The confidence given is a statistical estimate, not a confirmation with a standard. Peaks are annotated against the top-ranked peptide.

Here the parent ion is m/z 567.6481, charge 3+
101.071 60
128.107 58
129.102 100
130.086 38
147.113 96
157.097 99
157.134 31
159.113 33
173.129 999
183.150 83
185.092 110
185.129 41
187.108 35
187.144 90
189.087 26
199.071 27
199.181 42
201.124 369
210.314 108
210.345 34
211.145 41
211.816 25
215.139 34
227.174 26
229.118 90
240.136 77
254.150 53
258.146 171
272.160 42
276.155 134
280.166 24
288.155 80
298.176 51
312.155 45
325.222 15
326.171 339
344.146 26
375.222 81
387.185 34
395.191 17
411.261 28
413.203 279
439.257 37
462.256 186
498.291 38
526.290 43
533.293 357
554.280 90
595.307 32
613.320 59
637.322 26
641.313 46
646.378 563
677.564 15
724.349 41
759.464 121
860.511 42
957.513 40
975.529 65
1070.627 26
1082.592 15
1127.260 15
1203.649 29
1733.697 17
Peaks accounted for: y1 +K = 147.113, y2 +E = 276.155, y3 +V = 375.222, y4 +S = 462.256, y5 +A = 533.293, y6 +I = 646.378, y7 +I = 759.464, y8 +T = 860.511, y9 +D = 975.529, y11 +DI = 1203.649, b2 +TV = 201.124, b3 +S = 288.155, b5 +PL = 498.291, b6 +D = 613.320, y1-H2O = 129.102, y1-NH3 = 130.086, y2-H2O = 258.146, b6-H2O = 595.307, a2 = 173.129, int. SP-CO = 157.097, int. IA-CO = 157.134, int. VS-CO = 159.113, int. PL-CO = 183.150, int. SP = 185.092, int. IA = 185.129, int. VS = 187.108, int. TI-CO = 187.144, int. II-CO = 199.181, int. PL = 211.145, int. TI = 215.139, int. II = 227.174, int. LD = 229.118, int. IAS-H2O = 254.150, int. IAS = 272.160, int. SPL-H2O = 280.166, int. SPL = 298.176, int. PLD = 326.171, int. DID = 344.146, int. ASVE = 387.185, int. SPLD = 413.203, int. PLDI = 439.257, int. PLDID = 554.280
Leading candidate: TVSPLDIDTIIASVEK
Estimated probability: 99%
Modifications: none | Chemical formula: C75H129N17O27 | Mass error: -1.1 ppm | Backbone bonds with an ion: 13 of 15 | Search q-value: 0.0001 | Protein: Pyruvate dehydrogenase E1 component subunit beta (pdhB, P21882) | Protein's organism: Bacillus subtilis | Stretches of unproven order: T1-V2, P4-L5

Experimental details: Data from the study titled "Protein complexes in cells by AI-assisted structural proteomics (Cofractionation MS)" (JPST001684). Sample source (organism): Bacillus subtilis subsp. subtilis str. 168. Recorded for this sample: strain: 168. Protease for the digest: trypsin. Instrument: Q Exactive.